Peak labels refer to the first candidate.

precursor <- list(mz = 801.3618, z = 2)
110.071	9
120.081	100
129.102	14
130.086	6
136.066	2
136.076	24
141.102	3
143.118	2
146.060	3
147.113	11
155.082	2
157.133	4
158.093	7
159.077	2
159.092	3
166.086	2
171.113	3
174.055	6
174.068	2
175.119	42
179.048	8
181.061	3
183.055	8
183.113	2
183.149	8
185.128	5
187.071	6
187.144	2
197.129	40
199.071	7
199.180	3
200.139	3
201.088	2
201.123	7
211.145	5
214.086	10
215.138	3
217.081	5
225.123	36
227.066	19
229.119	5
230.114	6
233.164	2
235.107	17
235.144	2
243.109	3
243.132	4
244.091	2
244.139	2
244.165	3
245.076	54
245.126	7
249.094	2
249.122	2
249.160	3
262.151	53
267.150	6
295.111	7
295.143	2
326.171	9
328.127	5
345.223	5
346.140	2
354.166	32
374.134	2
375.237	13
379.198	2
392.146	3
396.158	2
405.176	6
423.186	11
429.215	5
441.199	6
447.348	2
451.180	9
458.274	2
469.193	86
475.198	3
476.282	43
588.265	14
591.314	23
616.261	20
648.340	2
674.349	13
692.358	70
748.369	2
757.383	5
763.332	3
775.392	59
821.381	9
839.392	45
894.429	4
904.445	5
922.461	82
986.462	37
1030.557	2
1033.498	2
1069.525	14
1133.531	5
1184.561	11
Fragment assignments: 120.081 -> Imm-F, 469.193 -> b4, 922.461 -> y8-CH4SO, 692.358 -> y6, 775.392 -> y7-CH4SO, 245.076 -> internal ED, 262.151 -> y2, 839.392 -> y7, 476.282 -> y4, 175.119 -> y1, 197.129 -> a2, 986.462 -> y8, 225.123 -> b2, 354.166 -> b3, 591.314 -> y5, 616.261 -> b5, 227.066 -> internal ED-H2O, 1069.525 -> y9-CH4SO, 588.265 -> a5, 674.349 -> y6-H2O, 375.237 -> y3, 1184.561 -> y10-CH4SO, 451.180 -> b4-H2O, 821.381 -> y7-H2O, 326.171 -> a3, 158.093 -> y1-NH3, 201.123 -> internal IS, 199.071 -> internal TD-H2O, 295.111 -> internal FM[Oxidation], 245.126 -> y2-NH3, 441.199 -> a4, 267.150 -> internal FF-CO, 1133.531 -> y9, 217.081 -> internal TD, 243.132 -> internal LE, 215.138 -> internal TI, 763.332 -> b6, 392.146 -> internal EDF, 244.139 -> y2-H2O, 183.113 -> internal IS-H2O, 295.143 -> internal FF, 374.134 -> internal EDF-H2O, 187.144 -> internal TI-CO, 396.158 -> internal FM[Oxidation]T, 458.274 -> y4-H2O
Ranked matches:
1. [Gln->pyro-Glu]-QLEDFFM[Oxidation]TDTISR (very high)
Modifications: cyclisation to pyroglutamate on the N-terminus and oxidation on M7
Calculated mass: 1600.7079 Da
Explained intensity: 79%
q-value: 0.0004
Residues the ladder does not order: Q1-L2

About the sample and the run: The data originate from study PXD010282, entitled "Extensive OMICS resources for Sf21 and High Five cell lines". Species in the dataset: Spodoptera frugiperda and Trichoplusia ni. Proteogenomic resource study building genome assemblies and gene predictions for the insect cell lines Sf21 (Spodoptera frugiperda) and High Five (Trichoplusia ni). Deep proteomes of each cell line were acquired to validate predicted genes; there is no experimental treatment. Proteolysis: trypsin. The software merged each recognised isotope cluster into one peak at charge 1.